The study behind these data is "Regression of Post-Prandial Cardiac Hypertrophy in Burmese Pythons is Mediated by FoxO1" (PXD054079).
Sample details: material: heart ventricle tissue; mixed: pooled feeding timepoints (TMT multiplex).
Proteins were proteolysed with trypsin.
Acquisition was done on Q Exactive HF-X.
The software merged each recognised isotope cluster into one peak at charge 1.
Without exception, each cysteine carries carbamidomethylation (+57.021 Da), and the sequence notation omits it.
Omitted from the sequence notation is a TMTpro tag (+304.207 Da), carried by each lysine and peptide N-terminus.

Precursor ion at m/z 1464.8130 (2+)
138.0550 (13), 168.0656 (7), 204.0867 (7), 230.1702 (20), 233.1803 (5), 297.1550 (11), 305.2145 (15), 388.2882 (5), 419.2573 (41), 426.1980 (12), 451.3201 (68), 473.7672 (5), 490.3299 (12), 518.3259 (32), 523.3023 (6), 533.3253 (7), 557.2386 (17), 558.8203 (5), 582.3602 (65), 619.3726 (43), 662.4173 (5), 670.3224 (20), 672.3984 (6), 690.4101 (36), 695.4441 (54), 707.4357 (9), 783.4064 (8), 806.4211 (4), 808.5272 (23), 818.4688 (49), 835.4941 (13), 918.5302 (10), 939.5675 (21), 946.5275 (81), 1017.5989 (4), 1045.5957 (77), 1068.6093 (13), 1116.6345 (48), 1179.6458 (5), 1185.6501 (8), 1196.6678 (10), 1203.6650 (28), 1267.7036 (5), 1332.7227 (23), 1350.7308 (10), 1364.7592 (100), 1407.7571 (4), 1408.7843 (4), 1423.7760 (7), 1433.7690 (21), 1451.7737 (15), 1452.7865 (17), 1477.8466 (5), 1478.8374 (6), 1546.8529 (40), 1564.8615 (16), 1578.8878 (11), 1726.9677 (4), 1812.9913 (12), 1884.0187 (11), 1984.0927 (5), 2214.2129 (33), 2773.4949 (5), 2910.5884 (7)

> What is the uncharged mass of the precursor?
Take the m/z, subtract 1.00728, multiply what remains by 2, and you get 2927.611 Da.

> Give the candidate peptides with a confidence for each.
1. NVTAQQVASFTLPAQEMIIMK	99%

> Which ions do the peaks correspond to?
451.3201 (y1 +K), 582.3602 (y2 +M), 695.4441 (y3 +I), 808.5272 (y4 +I), 939.5675 (y5 +M), 1068.6093 (y6 +E), 1196.6678 (y7 +Q), 1267.7036 (y8 +A), 1364.7592 (y9 +P), 1477.8466 (y10 +L), 1578.8878 (y11 +T), 1812.9913 (y13 +SF), 1884.0187 (y14 +A), 419.2573 (b1 +N), 518.3259 (b2 +V), 619.3726 (b3 +T), 690.4101 (b4 +A), 818.4688 (b5 +Q), 946.5275 (b6 +Q), 1045.5957 (b7 +V), 1116.6345 (b8 +A), 1203.6650 (b9 +S), 1350.7308 (b10 +F), 1451.7737 (b11 +T), 1564.8615 (b12 +L), 1179.6458 (y7-NH3), 672.3984 (b4-H2O), 1185.6501 (b9-H2O), 1332.7227 (b10-H2O), 1433.7690 (b11-H2O), 1546.8529 (b12-H2O), 490.3299 (a2), 662.4173 (a4), 918.5302 (a6), 1017.5989 (a7), 1423.7760 (a11), 297.1550 (PAQ internal), 426.1980 (PAQE internal), 557.2386 (PAQEM internal), 670.3224 (PAQEMI internal), 305.2145 (whole tag), 1452.7865 (b11 isotope), 1478.8374 (y10 isotope)

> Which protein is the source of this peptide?
F-box/WD repeat-containing protein 12 isoform X1 (FBXW12, A0A9F5J144), residues 359 to 379.

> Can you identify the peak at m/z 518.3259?
The peak at m/z 518.3259 is b2: the first 2 residues (NV), charge 1+.

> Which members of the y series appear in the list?
y1, y2, y3, y4, y5, y6, y7, y8, y9, y10, y11, y13 and y14.

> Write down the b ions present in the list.
b1, b2, b3, b4, b5, b6, b7, b8, b9, b10, b11 and b12.